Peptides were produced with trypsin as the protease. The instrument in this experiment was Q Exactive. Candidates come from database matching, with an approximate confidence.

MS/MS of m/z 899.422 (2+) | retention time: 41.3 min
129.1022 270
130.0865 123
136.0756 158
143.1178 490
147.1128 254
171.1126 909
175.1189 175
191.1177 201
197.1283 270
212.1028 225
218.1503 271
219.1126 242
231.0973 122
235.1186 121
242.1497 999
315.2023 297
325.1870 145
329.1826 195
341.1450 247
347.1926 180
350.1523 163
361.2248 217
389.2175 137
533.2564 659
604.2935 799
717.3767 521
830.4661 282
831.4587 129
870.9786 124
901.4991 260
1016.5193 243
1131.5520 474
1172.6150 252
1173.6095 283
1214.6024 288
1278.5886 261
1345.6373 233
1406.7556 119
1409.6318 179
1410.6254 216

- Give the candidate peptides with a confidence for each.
  AVAFMM(+15.99)DDALLAGEEAK
Conf.: very strong

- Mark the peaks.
  b3 242.15 | b2 171.11 | y6 604.29 | y5 533.26 | y7 717.38 | a2 143.12 | y11 1131.55 | y8 830.47 | y2 218.15 | y1-H2O 129.10 | y12 1278.59 | y9 901.50 | y1 147.11 | y10 1016.52 | int AF 219.11 | y13-CH4SO 1345.64 | a4 361.22 | y13 iso1 1410.63 | int AF-CO 191.12 | y3-H2O 329.18 | y3 347.19 | y13 1409.63 | int AFM 350.15 | b4 389.22 | y1-NH3 130.09

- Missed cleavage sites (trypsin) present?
  There are none.

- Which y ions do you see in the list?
  y1, y2, y3, y5, y6, y7, y8, y9, y10, y11, y12 and y13.

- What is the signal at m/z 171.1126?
  The ion at m/z 171.1126 is b2, corresponding to the first 2 residues (AV), charge 1+.